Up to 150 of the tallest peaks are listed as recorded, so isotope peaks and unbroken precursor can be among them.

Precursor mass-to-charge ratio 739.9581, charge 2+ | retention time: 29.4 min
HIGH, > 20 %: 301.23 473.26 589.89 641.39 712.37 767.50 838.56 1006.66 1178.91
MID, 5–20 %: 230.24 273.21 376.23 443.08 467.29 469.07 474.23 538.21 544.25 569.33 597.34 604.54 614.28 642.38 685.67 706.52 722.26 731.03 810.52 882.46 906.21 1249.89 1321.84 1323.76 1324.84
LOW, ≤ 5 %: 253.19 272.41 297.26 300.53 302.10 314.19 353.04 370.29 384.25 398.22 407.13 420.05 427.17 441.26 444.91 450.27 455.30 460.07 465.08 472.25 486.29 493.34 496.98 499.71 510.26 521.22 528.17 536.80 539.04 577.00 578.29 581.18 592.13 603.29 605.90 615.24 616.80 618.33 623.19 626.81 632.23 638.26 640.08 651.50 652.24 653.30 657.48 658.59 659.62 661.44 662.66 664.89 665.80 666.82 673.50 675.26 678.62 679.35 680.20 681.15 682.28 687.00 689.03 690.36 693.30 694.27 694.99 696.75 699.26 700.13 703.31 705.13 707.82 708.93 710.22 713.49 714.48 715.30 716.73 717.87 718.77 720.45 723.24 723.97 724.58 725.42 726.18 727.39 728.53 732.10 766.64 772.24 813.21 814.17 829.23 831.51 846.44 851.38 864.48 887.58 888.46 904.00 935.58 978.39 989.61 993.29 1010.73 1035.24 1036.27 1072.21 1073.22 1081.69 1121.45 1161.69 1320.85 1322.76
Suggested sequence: [+229.1629]-APAQK[+42.0106]APAPK[+229.1629] (99%)
Modifications: a TMT 6/10/11-plex tag on the N-terminus, acetylation on K5 and a TMT 6/10/11-plex tag on K10
Calculated mass: 1477.9022 Da
Matched intensity: 60%
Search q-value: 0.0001
Source protein: Large ribosomal subunit protein eL14 (RPL14, P50914)
Position in protein: 200-209
Species: Homo sapiens
Observed mass: 1477.902 Da
Order not fixed by the main ion series: none
Peak assignments:
m/z 376.23: y1
m/z 473.26: y2
m/z 544.25: y3
m/z 641.39: y4
m/z 712.37: y5
m/z 882.46: y6
m/z 1010.73: y7
m/z 1178.91: y9
m/z 589.89: y9²⁺
m/z 301.23: b1
m/z 398.22: b2
m/z 597.34: b4
m/z 767.50: b5
m/z 838.56: b6
m/z 935.58: b7
m/z 1006.66: b8
m/z 273.21: a1
m/z 569.33: a4
m/z 731.03: p-H2O²⁺
m/z 474.23: y2 iso1
m/z 642.38: y4 iso1
m/z 713.49: y5 iso1

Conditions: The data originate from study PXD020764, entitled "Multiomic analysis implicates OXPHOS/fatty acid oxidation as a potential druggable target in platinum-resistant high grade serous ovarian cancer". Species sampled: Homo sapiens. Experimental condition: material: cells; health: high grade serous ovarian cancer; extract: acetyl-lysine peptide enrichment (acetylome); multiplexed conditions: cell line pairs (platinum-sensitive and resistant), carboplatin 8 h, 24 h or vehicle, plus bridge channel. Peptides were generated by digestion with trypsin. Fragmentation was carried out by CID, with Orbitrap Fusion as the instrument. The fragment scans are low resolution (about ±0.5 m/z).